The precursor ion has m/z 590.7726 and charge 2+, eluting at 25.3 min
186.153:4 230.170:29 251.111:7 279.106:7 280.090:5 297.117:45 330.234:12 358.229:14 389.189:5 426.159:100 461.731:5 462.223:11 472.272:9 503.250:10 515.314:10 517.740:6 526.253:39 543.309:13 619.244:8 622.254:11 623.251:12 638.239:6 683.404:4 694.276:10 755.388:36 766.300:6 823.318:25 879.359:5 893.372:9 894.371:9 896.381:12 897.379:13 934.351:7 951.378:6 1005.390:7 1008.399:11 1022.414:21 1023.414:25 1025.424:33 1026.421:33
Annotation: 426.16 = y4, 638.24 = y6 +PD, 766.30 = y8 +GA, 823.32 = y9 +G, 358.23 = b1 +[+229.1629]-Q, 472.27 = b3 +GG, 543.31 = b4 +A, 755.39 = b6 +PD, 280.09 = y2-H2O, 330.23 = a1, 515.31 = a4, 230.17 = intact tag
Top hit: [+229.1629]-QGGAPDAGQE and a sodium ion in place of a proton (+21.982 Da), position not fixed by the fragments
Match confidence: very likely, 90%
Also possible: none found
Organism: Homo sapiens

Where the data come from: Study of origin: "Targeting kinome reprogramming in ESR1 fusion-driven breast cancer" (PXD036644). The study covers Homo sapiens and Mus musculus. Recorded for this sample: material: patient-derived xenograft tumor; clinical group: ER-positive breast cancer; fraction: 04. Peptides were generated by digestion with trypsin. Mass spectrometer LTQ Orbitrap, fragmentation HCD.